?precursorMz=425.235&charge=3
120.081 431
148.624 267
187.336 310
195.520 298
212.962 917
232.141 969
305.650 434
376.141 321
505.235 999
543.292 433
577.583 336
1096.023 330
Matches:
1. FPVGAALLTGDGR | 90%
Elemental formula: C57H92N16O17; Calculated mass: 1272.6826 Da; Intensity explained: 47%; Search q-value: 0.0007; Species: Bos taurus; Precursor neutral mass: 1272.683 Da; Order not shown by the fragments: F1-A6, T9-D11, G12-R13
Peak annotations: y2 at 232.141; y5 at 505.235; b6 at 543.292; imm F at 120.081

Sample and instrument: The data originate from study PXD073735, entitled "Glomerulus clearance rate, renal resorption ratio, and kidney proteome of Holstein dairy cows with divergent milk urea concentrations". The analysed material came from Bos taurus. The sample: strain: German Holstein; material: kidney cortex and medulla; medium: total mixed ration, 15% crude protein. Digestion: trypsin. Mass spectrometer used: Q Exactive HF.